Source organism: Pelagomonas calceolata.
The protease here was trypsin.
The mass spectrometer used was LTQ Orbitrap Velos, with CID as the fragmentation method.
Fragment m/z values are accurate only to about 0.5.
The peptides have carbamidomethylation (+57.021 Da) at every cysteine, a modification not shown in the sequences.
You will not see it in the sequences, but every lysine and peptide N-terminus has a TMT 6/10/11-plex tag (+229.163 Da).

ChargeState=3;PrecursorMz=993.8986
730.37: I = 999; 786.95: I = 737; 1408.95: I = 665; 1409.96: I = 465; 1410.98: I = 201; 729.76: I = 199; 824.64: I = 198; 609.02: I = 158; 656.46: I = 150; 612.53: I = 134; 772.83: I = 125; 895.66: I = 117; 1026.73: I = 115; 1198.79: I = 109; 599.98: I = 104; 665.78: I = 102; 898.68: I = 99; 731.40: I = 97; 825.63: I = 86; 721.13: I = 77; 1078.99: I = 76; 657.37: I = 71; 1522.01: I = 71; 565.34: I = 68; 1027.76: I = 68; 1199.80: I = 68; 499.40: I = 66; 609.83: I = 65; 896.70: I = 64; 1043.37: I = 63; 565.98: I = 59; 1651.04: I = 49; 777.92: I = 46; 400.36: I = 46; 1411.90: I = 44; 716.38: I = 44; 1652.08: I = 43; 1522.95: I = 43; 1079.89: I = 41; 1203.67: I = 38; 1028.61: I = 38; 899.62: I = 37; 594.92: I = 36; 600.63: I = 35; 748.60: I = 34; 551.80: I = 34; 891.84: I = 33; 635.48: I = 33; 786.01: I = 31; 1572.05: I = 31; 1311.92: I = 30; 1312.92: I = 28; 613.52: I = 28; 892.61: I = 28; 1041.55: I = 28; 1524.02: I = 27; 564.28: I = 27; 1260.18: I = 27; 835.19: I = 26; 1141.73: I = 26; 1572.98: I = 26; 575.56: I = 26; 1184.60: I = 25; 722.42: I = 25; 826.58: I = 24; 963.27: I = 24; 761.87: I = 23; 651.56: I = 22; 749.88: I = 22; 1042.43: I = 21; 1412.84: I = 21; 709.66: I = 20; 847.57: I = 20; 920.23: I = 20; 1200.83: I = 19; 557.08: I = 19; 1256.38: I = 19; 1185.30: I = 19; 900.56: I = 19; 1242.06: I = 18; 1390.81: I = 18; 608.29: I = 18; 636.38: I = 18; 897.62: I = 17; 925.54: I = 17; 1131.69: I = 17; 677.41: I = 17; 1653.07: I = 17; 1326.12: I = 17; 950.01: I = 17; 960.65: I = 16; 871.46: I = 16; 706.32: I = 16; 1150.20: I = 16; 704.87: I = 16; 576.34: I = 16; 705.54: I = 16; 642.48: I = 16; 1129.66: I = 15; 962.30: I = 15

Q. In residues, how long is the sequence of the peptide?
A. Its length is 27 residues.

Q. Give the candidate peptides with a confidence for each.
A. VAVLPDAPHSIEIPIGDGAPLILETGR 99%

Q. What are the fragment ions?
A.
400.36,b2
499.40,b3
575.56,y5
599.98,y12^2 or b10-H2O^2
609.02,b10^2
612.53,b4
613.52,b4+i
656.46,y13^2
665.78,b11^2
709.66,b5
730.37,b12^2
786.95,b13^2
824.64,b6
825.63,b6+i
835.19,b14^2
891.84,b15^2
895.66,b7
896.70,b7+i
898.68,y8
899.62,y8+i
1026.73,y10
1027.76,y10+i
1043.37,y20^2
1141.73,y11
1198.79,y12
1199.80,y12+i
1408.95,y14
1409.96,y14+i
1522.01,y15
1522.95,y15+i
1572.05,b13
1572.98,b13+i

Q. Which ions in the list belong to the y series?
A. y5, y8, y10, y11, y12, y13, y14, y15 and y20.

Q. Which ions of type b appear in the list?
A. b2, b3, b4, b5, b6, b7, b10, b11, b12, b13, b14 and b15.

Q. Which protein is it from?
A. polyribonucleotide nucleotidyltransferase (PECAL_3P19620, A0A8J2SHL9), residues 27 to 53.